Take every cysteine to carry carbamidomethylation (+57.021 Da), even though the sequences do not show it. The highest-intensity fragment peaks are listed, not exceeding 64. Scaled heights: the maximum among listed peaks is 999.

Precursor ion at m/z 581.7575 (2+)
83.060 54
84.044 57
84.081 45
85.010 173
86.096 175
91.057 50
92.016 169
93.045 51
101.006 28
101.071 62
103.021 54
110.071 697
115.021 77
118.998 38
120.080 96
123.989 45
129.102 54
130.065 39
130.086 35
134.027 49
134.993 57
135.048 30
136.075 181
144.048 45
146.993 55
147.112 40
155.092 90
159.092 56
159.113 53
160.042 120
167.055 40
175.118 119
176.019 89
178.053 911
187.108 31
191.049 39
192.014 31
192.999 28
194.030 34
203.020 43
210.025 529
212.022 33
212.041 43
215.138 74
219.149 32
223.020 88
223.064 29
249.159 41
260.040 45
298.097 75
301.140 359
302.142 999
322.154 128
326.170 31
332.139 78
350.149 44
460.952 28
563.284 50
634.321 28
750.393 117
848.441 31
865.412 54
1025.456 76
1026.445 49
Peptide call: HCDFWLER
Est. probability: 95%
Chemical formula: C52H71N15O14S | Share of listed intensity explained: 21% | Backbone bonds with an ion: 4 of 7 | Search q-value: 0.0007 | Measured neutral mass: 1161.500 Da | Residues the ladder does not order: F4-E7
Ions assigned: immonium E-18 at 84.044, immonium L/I at 86.096, immonium H at 110.071, immonium F at 120.080, immonium W at 159.092, y1 at 175.118, b2 at 298.097, y5 at 750.393, y6 at 865.412, y7 at 1025.456

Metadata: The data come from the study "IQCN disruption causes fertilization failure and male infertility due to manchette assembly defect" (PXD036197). The sample was obtained from Mus musculus. Conditions of this sample: strain: C57BL/6J; material: testis; time: 8 weeks of age; extract: calmodulin immunoprecipitation eluate. Enzyme: trypsin. The experiment used Q Exactive HF as its mass spectrometer. Where isotope peaks gave a fragment's charge, it was converted to its singly charged m/z.